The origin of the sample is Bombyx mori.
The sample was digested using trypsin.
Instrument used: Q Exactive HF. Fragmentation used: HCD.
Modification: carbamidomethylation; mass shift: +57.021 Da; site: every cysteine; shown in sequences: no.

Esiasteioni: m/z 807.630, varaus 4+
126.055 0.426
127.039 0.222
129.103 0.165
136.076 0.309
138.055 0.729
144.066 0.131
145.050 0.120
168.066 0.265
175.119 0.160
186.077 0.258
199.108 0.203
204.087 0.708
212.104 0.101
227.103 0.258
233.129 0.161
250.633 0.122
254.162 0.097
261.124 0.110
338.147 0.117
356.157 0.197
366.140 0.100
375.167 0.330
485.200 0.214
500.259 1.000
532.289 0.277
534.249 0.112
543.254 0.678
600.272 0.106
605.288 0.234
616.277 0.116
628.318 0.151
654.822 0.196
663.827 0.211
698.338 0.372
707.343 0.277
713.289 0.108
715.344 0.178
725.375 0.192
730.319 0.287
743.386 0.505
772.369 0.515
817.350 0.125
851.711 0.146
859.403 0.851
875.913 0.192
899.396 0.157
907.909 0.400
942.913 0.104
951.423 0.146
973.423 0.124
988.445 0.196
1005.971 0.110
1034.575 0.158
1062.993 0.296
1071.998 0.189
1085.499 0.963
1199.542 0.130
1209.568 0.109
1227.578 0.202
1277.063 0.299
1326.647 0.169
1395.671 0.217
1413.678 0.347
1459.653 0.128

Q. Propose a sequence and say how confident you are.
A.
1. RPPYTQPGSQDVSPGGGSPYNPESGSQPNNR (confident, 99%)

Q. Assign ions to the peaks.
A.
y4+	500.259
y10+	1085.499
y8+	859.403
y10++	543.254
y7+	772.369
b6+	743.386
y18++	907.909
b13-H2O++	698.338
b13+	1413.678
internal PYN	375.167
immonium Y	136.076
b21-H2O++	1062.993
b13++	707.343
internal PE	227.103
b11-H2O++	605.288
b13-H2O+	1395.671
internal PGSQD	485.200
b12++	663.827
internal PE-CO	199.108
b11+	1227.578
internal PGGGS	356.157
y9+	988.445
b12-H2O++	654.822
b6-H2O+	725.375
b18-H2O++	875.913
b21++	1071.998
y6+	715.344
b12+	1326.647
internal PY-CO	233.129
y1+	175.119
y18-NH3++	899.396
y5+	628.318
y19++	951.423
y11+	1199.542
y13+	1459.653
y4++	250.633
y10-H2O++	534.249
b20-H2O++	1005.971
internal PY	261.124
b11-H2O+	1209.568
y11++	600.272
y19-NH3++	942.913
internal NP	212.104
b2+	254.162